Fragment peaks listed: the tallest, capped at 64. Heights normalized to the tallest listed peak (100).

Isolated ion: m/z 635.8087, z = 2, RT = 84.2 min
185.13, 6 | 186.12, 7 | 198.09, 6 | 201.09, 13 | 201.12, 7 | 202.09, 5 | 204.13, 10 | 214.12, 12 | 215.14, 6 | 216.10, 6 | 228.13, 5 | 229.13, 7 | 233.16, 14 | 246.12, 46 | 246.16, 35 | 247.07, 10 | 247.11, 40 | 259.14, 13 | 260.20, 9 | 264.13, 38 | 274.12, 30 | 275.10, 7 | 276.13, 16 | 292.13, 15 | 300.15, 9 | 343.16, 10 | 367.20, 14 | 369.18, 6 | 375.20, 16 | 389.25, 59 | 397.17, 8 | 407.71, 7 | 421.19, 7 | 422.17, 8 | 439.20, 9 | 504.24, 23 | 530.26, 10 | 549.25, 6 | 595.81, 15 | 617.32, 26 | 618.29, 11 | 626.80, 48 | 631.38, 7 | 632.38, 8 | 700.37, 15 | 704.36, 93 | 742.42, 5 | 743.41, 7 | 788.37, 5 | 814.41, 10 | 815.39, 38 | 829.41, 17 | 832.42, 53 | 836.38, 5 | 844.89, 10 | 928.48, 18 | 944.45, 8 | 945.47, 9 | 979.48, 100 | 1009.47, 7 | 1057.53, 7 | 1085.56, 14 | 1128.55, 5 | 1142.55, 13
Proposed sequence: QYFQSIEEAR
Est. probability: 0.99
Chemical formula: C56H83N15O19 | Calculated mass: 1269.5990 Da | Bond coverage: 8 of 9 | Protein match: non-specific serine/threonine protein kinase (CT1526, Q8KC98) | Neutral mass: 1269.603 Da | Stretches of unproven order: A9-R10
Fragment annotation:
198.09 int QS-18
201.09 int EA
201.12 int SI
216.10 int QS
229.13 y2-17
246.16 y2
264.13 a2
274.12 b2-18
275.10 b2-17
276.13 int FQ
292.13 b2
375.20 y3
407.71 y7-18^2+
421.19 b3-18
422.17 b3-17
439.20 b3
504.24 y4
549.25 b4-18
617.32 y5
626.80 prec-18^2+
704.36 y6
814.41 y7-18
815.39 y7-17
832.42 y7
979.48 y8
1142.55 y9
Another precursor seems to contribute: AAAEVEGLYYGK, charge 2, m/z 635.82; its peaks: y2 204.13, b3 214.12, b4 343.16, y3 367.20, y4 530.26, y6 700.37, y7 829.41, y8 928.48, y9 1057.53, y10 1128.55

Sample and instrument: The analysed material came from Chlorobaculum tepidum TLS. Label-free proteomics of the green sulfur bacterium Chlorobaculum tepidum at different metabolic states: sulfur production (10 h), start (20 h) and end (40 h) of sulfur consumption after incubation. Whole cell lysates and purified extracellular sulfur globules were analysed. Sample conditions: material: whole cell lysate; time: 40 hours post incubation. The protein sample was treated with trypsin for digestion. Tandem mass spectra were obtained by HCD.